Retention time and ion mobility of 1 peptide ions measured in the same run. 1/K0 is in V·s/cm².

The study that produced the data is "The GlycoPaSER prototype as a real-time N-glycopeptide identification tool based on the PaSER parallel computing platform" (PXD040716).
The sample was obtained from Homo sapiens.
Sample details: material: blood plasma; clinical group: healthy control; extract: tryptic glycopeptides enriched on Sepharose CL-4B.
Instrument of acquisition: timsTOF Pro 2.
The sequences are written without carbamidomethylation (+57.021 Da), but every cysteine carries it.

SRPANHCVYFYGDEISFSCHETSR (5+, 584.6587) RT 14.0 min; 1/K0 = 0.902